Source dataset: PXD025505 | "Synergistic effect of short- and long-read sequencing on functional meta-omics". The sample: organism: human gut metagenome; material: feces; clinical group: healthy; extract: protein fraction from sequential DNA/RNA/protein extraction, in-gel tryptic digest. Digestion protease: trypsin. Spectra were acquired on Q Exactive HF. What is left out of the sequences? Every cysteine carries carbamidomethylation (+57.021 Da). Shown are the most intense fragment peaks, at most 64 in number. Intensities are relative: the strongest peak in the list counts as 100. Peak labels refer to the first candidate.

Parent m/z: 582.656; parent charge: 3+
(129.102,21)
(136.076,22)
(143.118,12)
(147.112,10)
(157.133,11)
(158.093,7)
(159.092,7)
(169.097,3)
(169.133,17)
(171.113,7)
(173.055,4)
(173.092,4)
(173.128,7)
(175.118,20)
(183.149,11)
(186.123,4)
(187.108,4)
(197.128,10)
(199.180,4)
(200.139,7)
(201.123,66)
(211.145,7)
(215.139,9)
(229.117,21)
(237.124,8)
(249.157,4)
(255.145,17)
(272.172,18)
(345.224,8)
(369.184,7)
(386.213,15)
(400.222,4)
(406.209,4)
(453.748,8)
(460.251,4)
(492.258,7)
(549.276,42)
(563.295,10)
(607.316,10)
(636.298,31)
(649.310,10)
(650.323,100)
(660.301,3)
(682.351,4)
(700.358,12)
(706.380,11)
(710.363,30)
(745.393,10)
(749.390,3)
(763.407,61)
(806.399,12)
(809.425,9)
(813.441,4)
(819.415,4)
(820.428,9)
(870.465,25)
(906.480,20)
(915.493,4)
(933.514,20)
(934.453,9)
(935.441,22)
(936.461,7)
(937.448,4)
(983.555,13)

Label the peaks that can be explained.
175.118: y_1 +R, 272.172: y_2 +P, 386.213: y_3 +N, 549.276: y_4 +Y, 650.323: y_5 +T, 763.407: y_6 +L, 933.514: y_8 +GI, 186.123: b_2 +GK, 400.222: b_4 +DV, 700.358: b_7 +QTA, 813.441: b_8 +L, 870.465: b_9 +G, 983.555: b_10 +I, 158.093: y_1-17, 255.145: y_2-17, 369.184: y_3-17, 745.393: y_6-18, 915.493: y_8-18, 169.097: b_2-17, 682.351: b_7-18, 143.118: internal-LG-28, 171.113: internal-LG, 173.092: internal-TA, 197.128: internal-LT-18, 215.139: internal-LT, 136.076: Y immonium

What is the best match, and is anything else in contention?
#1 GKDVQTALGILTYNPR (very strong, 99%)

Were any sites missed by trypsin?
Yes, 1; the enzyme did not cut after K2.

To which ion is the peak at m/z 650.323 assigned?
m/z 650.323 is assigned as y_5, that is, the last 5 residues (TYNPR), charge 1+.

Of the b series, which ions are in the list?
b2, b4, b7, b8, b9 and b10.